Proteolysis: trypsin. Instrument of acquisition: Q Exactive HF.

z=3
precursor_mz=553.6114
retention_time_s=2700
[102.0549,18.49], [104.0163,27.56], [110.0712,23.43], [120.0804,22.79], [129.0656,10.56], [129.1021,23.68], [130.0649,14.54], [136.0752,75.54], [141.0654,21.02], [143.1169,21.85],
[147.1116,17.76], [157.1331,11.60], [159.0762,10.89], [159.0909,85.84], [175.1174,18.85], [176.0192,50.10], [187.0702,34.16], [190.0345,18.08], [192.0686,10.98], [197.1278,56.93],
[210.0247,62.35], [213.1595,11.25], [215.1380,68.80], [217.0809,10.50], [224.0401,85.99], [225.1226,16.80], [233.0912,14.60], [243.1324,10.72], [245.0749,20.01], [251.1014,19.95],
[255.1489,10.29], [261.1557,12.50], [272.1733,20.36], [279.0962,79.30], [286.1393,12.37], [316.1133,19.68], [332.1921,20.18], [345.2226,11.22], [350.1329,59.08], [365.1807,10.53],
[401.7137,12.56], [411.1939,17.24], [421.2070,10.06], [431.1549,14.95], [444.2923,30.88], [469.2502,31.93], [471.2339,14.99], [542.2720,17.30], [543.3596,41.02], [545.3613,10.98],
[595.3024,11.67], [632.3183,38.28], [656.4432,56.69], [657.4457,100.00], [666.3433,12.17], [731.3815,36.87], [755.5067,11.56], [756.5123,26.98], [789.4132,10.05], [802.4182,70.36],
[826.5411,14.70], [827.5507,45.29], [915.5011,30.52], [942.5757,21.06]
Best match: ELADEWLAVYHANK
How sure: very strong, 99%
PTMs: none
Error: +1.4 ppm
Explained intensity: 35%
Bond coverage: 9 of 13
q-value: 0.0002
Precursor neutral mass: 1657.812 Da
Residues the ladder does not order: E1-L2, A3-W6
Peak annotations: y1 147.1116, y2 261.1557, y3 332.1921, y4 469.2502, y5 632.3183, y6 731.3815, y7 802.4182, y7²⁺ 401.7137, y8 915.5011, b2 243.1324, y1-H2O 129.1021, b2-H2O 225.1226, a1 102.0549, a2 215.1380, int(ADE) 316.1133, int(DEW) 431.1549, int(AVYH) 471.2339, H immonium 110.0712, Y immonium 136.0752, W immonium 159.0909